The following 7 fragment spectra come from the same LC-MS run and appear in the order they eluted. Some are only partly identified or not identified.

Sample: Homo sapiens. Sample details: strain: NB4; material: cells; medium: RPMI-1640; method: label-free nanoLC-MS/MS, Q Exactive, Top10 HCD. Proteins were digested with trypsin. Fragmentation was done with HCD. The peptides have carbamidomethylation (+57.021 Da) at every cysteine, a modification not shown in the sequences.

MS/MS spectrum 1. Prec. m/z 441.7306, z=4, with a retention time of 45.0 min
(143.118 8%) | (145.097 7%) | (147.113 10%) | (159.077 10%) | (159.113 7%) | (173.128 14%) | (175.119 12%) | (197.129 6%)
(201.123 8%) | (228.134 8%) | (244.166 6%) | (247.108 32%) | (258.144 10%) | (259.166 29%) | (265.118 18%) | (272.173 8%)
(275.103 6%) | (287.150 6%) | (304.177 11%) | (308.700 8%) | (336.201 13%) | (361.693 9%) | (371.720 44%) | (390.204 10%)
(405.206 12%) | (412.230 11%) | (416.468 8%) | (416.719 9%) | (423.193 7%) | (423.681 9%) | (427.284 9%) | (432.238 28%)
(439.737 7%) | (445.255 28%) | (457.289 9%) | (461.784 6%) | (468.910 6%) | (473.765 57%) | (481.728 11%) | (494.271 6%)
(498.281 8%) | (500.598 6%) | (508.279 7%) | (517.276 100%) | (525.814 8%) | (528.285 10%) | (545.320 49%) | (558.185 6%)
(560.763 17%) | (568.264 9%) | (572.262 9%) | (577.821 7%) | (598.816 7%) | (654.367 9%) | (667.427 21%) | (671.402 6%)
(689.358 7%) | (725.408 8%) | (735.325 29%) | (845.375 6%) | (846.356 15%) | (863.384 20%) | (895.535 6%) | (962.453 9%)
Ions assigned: 147.113 -> y1, 412.230 -> y3, 572.262 -> y4, 735.325 -> y5, 863.384 -> y6, 962.453 -> y7, 481.728 -> y7++, 560.763 -> y9++, 304.177 -> b2, 432.238 -> b3, 545.320 -> b4, 258.144 -> y2-NH3, 846.356 -> y6-NH3, 423.681 -> y6-NH3++, 287.150 -> b2-NH3
Match: FRQIVSAVQYCHQK
Certainty: high
Other possibilities: none
Error: -0.2 ppm | Residues the ladder does not order: F1-R2, S6-A7, H12-Q13

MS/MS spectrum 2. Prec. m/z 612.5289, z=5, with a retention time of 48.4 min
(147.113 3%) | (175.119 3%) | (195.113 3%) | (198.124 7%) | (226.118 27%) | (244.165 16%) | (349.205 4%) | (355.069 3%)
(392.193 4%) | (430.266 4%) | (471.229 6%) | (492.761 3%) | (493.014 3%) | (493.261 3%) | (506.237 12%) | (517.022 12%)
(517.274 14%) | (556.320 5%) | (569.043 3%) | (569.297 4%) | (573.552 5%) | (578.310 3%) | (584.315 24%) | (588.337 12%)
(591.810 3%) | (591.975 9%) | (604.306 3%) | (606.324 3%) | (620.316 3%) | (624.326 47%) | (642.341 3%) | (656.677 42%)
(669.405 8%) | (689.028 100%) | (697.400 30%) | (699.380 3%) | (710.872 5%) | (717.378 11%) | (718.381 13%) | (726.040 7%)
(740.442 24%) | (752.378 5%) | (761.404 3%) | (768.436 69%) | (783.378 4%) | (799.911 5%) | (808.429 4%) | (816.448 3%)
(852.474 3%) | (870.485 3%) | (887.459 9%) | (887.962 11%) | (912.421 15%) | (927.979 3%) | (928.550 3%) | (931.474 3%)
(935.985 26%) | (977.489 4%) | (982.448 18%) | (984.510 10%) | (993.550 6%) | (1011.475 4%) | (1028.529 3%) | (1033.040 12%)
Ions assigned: 175.119 -> y1, 870.485 -> y10, 578.310 -> y12++, 642.341 -> y13++, 710.872 -> y14++, 887.459 -> y17++, 591.975 -> y17+++, 935.985 -> y18++, 624.326 -> y18+++, 984.510 -> y19++, 656.677 -> y19+++, 1033.040 -> y20++, 689.028 -> y20+++, 471.229 -> b5, 584.315 -> b6, 697.400 -> b7, 349.205 -> b7++, 768.436 -> b8, 993.550 -> b10, 556.320 -> y6-H2O, 699.380 -> y8-NH3, 852.474 -> y10-H2O, 669.405 -> a7, 740.442 -> a8, 195.113 -> PP internal, 198.124 -> PQ-CO internal, 226.118 -> PQ internal, 517.274 -> PQPPP internal, 887.962 -> y17++ M+1
Match: RGAEGILAPQPPPPQQHQERPGAAAIGSAR picked at isotope +1
Certainty: fairly high
Other possibilities: none
Source protein: Ataxin-2-like protein (ATXN2L, Q8WWM7) | Residues the ladder does not order: R1-G5, P9-Q10, P14-Q16, E19-R20, P21-A29

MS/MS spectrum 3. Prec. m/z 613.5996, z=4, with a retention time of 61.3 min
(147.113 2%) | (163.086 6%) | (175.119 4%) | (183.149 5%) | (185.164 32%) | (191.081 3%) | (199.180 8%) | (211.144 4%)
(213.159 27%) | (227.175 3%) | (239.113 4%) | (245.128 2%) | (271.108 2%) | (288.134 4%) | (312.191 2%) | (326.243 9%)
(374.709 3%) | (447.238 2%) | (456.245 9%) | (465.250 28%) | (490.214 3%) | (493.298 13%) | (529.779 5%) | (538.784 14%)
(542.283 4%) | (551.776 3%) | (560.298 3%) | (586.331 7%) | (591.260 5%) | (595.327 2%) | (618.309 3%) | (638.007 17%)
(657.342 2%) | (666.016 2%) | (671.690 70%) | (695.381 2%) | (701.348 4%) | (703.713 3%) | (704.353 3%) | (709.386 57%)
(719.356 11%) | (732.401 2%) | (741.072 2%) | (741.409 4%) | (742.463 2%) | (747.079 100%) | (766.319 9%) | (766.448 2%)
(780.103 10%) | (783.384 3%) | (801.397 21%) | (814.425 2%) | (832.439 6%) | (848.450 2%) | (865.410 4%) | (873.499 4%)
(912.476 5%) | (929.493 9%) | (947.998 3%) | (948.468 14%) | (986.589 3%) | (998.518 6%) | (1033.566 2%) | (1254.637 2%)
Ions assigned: 175.119 -> y1, 742.463 -> y6, 493.298 -> y8++, 586.331 -> y10++, 595.327 -> y15+++, 638.007 -> y17+++, 671.690 -> y18+++, 709.386 -> y19+++, 747.079 -> y20+++, 780.103 -> y21+++, 213.159 -> b2, 326.243 -> b3, 848.450 -> y14-NH3++, 912.476 -> y16-NH3++, 947.998 -> y17-NH3++, 998.518 -> y18-NH3++, 185.164 -> a2, 199.180 -> II-CO internal, 227.175 -> II internal
Match: LVIITAGARQQEGESRLNLVQR
Certainty: fairly high
Other possibilities: none
Error: -1.0 ppm | Source protein: L-lactate dehydrogenase A chain (LDHA, P00338) | Residues the ladder does not order: A6-G7, A8-E12, G13-E14, S15-R16, L17-Q21

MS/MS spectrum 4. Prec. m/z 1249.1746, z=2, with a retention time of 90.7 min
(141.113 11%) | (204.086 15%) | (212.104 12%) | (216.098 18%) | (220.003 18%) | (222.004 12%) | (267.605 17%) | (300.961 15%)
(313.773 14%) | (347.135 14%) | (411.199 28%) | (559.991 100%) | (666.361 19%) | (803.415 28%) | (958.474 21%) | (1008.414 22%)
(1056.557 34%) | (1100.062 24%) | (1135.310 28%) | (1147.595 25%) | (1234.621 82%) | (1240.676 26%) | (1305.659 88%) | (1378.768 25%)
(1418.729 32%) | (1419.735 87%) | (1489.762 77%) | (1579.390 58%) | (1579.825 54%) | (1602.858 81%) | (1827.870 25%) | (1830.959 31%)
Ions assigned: 666.361 -> y5, 803.415 -> y6, 1147.595 -> y10, 1234.621 -> y11, 1305.659 -> y12, 1418.729 -> y13, 1489.762 -> y14, 1602.858 -> y15, 1830.959 -> y17, 1240.676 -> precursor-NH3++, 212.104 -> PN internal, 216.098 -> NT internal
Match: LALSPNAQ[Deamidated]VLALASGSSIHLYNTR
Certainty: low
Other possibilities: LALSPN[Deamidated]AQVLALASGSSIHLYNTR [very low]; LALSPNAQVLALASGSSIHLYNTR picked at isotope +1 [very low]
Source protein: Transducin beta-like protein 2 (TBL2, Q9Y4P3)

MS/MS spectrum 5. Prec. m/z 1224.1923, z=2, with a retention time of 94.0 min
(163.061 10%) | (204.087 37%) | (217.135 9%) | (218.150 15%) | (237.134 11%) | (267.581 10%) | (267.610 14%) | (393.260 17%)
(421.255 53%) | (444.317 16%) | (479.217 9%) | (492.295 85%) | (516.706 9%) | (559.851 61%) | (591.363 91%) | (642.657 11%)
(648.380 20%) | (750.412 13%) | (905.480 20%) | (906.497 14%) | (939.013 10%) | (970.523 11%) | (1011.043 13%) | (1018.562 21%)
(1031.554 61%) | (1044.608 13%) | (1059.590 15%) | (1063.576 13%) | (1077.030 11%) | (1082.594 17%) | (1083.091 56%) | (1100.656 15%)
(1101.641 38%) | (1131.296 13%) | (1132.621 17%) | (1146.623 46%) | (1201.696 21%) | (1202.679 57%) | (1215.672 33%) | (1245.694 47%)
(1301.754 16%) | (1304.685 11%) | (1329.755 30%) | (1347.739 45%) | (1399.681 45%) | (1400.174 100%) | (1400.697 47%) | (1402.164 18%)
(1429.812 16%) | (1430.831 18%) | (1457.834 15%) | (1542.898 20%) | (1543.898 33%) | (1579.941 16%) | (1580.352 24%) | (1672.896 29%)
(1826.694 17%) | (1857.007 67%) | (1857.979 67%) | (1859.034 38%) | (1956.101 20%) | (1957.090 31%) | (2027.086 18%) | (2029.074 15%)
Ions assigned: 218.150 -> y2, 444.317 -> y4, 1044.608 -> y9, 1101.641 -> y10, 1202.679 -> y11, 1301.754 -> y12, 1429.812 -> y13, 1542.898 -> y14, 1857.007 -> y17, 1956.101 -> y18, 2027.086 -> y19, 1082.594 -> y20++, 421.255 -> b4, 492.295 -> b5, 591.363 -> b6, 648.380 -> b7, 905.480 -> b9, 1018.562 -> b10, 1146.623 -> b11, 1245.694 -> b12, 1857.979 -> b18-NH3, 393.260 -> a4, 1215.672 -> precursor-NH3++, 237.134 -> VH internal, 1543.898 -> y14 M+1, 1957.090 -> y18 M+1
Match: AIVHAVGQELQVTGPFNLQ[Deamidated]LIAK
Certainty: fairly high
Other possibilities: AIVHAVGQELQVTGPFN[Deamidated]LQLIAK [very low]
Same sequence; the site is what is uncertain.
Error: +4.8 ppm | Source protein: Multifunctional protein CAD (CAD, P27708) | Residues the ladder does not order: A1-V3, Q8-E9, P15-Q19, A22-K23

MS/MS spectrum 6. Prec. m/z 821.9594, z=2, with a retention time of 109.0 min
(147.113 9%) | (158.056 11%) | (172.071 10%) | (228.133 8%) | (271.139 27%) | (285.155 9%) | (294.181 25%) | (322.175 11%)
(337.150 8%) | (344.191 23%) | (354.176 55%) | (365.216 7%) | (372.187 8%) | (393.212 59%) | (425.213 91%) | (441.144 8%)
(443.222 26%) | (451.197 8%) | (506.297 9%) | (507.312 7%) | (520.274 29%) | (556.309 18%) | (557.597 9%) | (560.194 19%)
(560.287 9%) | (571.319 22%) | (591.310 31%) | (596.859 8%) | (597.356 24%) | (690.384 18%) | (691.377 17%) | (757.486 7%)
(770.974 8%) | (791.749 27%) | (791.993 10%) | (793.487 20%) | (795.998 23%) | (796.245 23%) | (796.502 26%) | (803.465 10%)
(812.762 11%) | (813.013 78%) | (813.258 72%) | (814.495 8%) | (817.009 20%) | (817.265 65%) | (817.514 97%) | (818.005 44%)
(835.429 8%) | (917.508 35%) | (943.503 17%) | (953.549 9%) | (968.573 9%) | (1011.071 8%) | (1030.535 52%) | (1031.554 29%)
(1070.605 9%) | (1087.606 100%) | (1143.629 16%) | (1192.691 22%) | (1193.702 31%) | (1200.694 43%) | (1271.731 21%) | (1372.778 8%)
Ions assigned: 147.113 -> y1, 520.274 -> y6, 591.310 -> y7, 690.384 -> y8, 803.465 -> y9, 917.508 -> y10, 1087.606 -> y12, 1200.694 -> y13, 1271.731 -> y14, 1372.778 -> y15, 158.056 -> b1, 271.139 -> b2, 372.187 -> b3, 443.222 -> b4, 556.309 -> b5, 953.549 -> b9, 354.176 -> b3-H2O, 425.213 -> b4-H2O, 344.191 -> a3, 285.155 -> GLN internal
Match: [Carbamyl]-NLTALGLNLVASGGTAK
Certainty: high
Other possibilities: none
Error: -0.4 ppm | Source protein: Bifunctional purine biosynthesis protein ATIC (ATIC, P31939) | Residues the ladder does not order: G6-L7, S12-A16

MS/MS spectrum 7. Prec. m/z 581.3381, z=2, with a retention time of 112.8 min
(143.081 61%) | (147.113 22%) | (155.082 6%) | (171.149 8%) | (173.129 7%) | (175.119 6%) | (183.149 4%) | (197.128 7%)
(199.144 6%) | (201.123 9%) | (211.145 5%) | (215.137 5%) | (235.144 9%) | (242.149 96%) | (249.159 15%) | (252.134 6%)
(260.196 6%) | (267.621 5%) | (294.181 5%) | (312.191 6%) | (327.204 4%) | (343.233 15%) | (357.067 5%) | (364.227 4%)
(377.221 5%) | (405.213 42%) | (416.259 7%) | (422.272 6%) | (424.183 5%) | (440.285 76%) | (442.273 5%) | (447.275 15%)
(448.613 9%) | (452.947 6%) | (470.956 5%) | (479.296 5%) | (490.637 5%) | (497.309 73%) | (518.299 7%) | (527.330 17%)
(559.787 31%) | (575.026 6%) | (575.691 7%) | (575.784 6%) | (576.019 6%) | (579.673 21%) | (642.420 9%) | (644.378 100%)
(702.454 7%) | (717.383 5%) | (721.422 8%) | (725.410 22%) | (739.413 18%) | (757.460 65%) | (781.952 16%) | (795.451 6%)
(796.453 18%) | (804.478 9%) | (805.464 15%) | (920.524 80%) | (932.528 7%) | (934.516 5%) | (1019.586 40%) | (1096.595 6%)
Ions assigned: 147.113 -> y1, 343.233 -> y3, 440.285 -> y4, 497.309 -> y5, 249.159 -> y5++, 644.378 -> y6, 757.460 -> y7, 920.524 -> y8, 1019.586 -> y9, 143.081 -> b1, 242.149 -> b2, 405.213 -> b3, 518.299 -> b4, 422.272 -> y4-H2O, 377.221 -> a3, 155.082 -> GP internal, 197.128 -> PV internal, 252.134 -> GPP internal, 294.181 -> PPV internal
Match: [Carbamyl]-VVYIFGPPVK
Certainty: high
Other possibilities: none
Error: +1.9 ppm | Source protein: GMP synthase [glutamine-hydrolyzing] (GMPS, P49915) | Residues the ladder does not order: P8-V9